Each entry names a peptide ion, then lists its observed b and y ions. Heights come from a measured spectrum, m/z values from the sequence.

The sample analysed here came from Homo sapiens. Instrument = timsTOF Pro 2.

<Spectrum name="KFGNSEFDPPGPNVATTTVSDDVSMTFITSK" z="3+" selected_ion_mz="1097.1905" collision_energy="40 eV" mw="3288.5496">
<moz>335.193 448.277 534.267 595.345 696.393 743.852 765.871 779.370 914.465 925.405 930.942 980.476 1013.534 1023.992 1081.505 1128.561 1134.557 1176.532 1183.083 1188.553 1240.597 1243.588 1273.585 1297.589 1330.620 1387.628 1421.647 1422.168 1429.688 1479.190 1528.713 1530.736</moz>
<y>52 54 77 26 32 73 46 11 42 25 13 35 12 22 57 58 27 28 53 100 24 54 10 35 60 11 12 32 10 30 26 39</y>
<ion>"y3" "y4" "b5" "y5" "y6" "b14^2+" "y14^2+" "b15^2+" "y8" "b8" "b18^2+" "b19^2+" "y9" "b20^2+" "b21^2+" "y10" "y22^2+" "b11" "y23^2+" "b23^2+" "y24^2+" "y11" "b12" "b25^2+" "y12" "b13" "b27^2+" "y27^2+" "y13" "y28^2+" "b29^2+" "y14"</ion>
</Spectrum>

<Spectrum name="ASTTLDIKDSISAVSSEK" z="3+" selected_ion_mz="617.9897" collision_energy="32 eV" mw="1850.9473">
<moz>363.187 450.219 454.240 549.288 573.306 575.801 589.283 620.325 632.343 689.857 707.357 746.399 796.923 820.441 847.446 907.473 1022.500 1032.521 1150.595</moz>
<y>54 100 7 34 30 40 7 17 31 15 30 7 39 21 48 17 8 21 7</y>
<ion>"y3" "y4" "y9^2+" "y5" "b11^2+" "y11^2+" "b6" "y6" "y12^2+" "y13^2+" "y7" "y14^2+" "y15^2+" "y8" "y16^2+" "y9" "y10" "b10" "y11"</ion>
</Spectrum>

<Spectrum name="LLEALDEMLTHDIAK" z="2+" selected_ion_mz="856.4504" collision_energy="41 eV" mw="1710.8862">
<moz>218.150 227.175 331.234 356.218 427.255 446.261 540.339 583.320 655.366 684.367 784.409 797.452 915.449 928.492 1028.533 1057.535 1129.581 1172.562 1266.640 1285.646 1356.683 1381.667 1485.725 1494.751 1565.788 1598.809</moz>
<y>14 15 25 85 100 35 30 71 25 68 16 41 10 37 7 37 12 57 9 39 49 12 27 13 2 2</y>
<ion>"y2" "b2" "y3" "b3" "b4" "y4" "b5" "y5" "b6" "y6" "b7" "y7" "b8" "y8" "b9" "y9" "b10" "y10" "b11" "y11" "y12" "b12" "y13" "b13" "b14" "y14"</ion>
</Spectrum>

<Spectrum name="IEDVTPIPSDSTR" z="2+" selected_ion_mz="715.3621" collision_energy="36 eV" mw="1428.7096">
<moz>243.134 276.167 358.161 363.199 457.229 478.226 558.277 565.258 655.330 662.310 768.414 775.394 865.467 872.447 973.495 1072.563 1187.590</moz>
<y>12 8 88 38 31 17 37 12 30 100 14 17 6 88 55 22 28</y>
<ion>"b2" "y2" "b3" "y3" "b4" "y4" "b5" "y5" "b6" "y6" "b7" "y7" "b8" "y8" "y9" "y10" "y11"</ion>
</Spectrum>

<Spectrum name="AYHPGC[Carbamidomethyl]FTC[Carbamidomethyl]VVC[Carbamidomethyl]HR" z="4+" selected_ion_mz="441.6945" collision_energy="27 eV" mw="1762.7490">
<moz>235.113 372.167 472.209 670.345 830.376</moz>
<y>16 100 81 34 39</y>
<ion>"b4^2+" "b3" "y3" "y5" "y6"</ion>
</Spectrum>

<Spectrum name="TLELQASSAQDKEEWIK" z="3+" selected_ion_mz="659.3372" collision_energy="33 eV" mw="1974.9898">
<moz>215.139 344.182 457.266 696.344 704.361 760.373 816.915 881.436 947.483 1075.542</moz>
<y>54 27 52 49 100 74 60 32 44 26</y>
<ion>"b2" "b3" "b4" "y12^2+" "y5" "y13^2+" "y14^2+" "y15^2+" "y7" "y8"</ion>
</Spectrum>

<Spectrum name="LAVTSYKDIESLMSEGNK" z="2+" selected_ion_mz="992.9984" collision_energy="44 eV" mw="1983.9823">
<moz>318.177 385.245 447.220 534.252 635.340 665.292 778.376 865.408 878.462 991.546 994.451 1107.535 1222.562 1350.657 1451.745 1513.720 1600.752 1667.820</moz>
<y>76 27 38 60 67 89 15 21 18 38 27 16 100 16 16 27 30 14</y>
<ion>"y3" "b4" "y4" "y5" "b6" "y6" "y7" "y8" "b8" "b9" "y9" "y10" "y11" "y12" "b13" "y13" "y14" "b15"</ion>
</Spectrum>

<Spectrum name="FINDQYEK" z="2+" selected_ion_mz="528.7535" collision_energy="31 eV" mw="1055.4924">
<moz>439.219 490.230 567.277 682.304 781.352 796.347 909.431</moz>
<y>75 33 73 100 10 73 9</y>
<ion>"y3" "b4" "y4" "y5" "b6" "y6" "y7"</ion>
</Spectrum>

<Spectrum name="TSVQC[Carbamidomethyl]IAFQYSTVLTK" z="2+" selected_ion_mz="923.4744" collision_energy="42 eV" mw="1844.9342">
<moz>248.160 288.155 361.245 561.361 576.245 648.393 689.329 760.366 811.456 907.434 939.515 1035.493 1086.583 1157.620 1198.556 1270.704 1430.735 1558.793 1598.788</moz>
<y>49 70 100 12 26 27 29 24 30 11 23 11 26 76 35 38 11 11 24</y>
<ion>"y2" "b3" "y3" "y5" "b5" "y6" "b6" "b7" "y7" "b8" "y8" "b9" "y9" "y10" "b10" "y11" "y12" "y13" "b14"</ion>
</Spectrum>

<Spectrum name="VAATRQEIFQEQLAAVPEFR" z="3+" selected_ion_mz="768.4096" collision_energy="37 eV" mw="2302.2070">
<moz>242.150 322.187 378.704 435.246 499.299 508.780 515.788 548.283 572.809 627.357 637.330 647.351 701.360 718.388 756.400 757.902 789.425 828.939 869.484 902.509 1016.552 1030.568 1031.539 1144.611 1159.611 1273.654 1401.712</moz>
<y>14 5 25 38 11 15 28 96 41 5 36 60 10 44 50 22 100 11 58 47 55 5 16 20 18 12 22</y>
<ion>"b3" "y2" "b7^2+" "b8^2+" "b5" "b9^2+" "y9^2+" "y4" "b10^2+" "b6" "b11^2+" "y5" "b12^2+" "y6" "b7" "b13^2+" "y7" "b15^2+" "b8" "y8" "b9" "y9" "y17^2+" "b10" "y10" "b11" "b12"</ion>
</Spectrum>

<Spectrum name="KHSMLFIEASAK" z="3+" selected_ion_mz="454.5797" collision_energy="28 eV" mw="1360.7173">
<moz>305.182 484.234 505.262 505.273 597.318 608.313 618.346 744.386 765.414</moz>
<y>71 100 64 50 31 71 55 57 24</y>
<ion>"y3" "b4" "y5" "y9^2+" "b5" "b11^2+" "y6" "b6" "y7"</ion>
</Spectrum>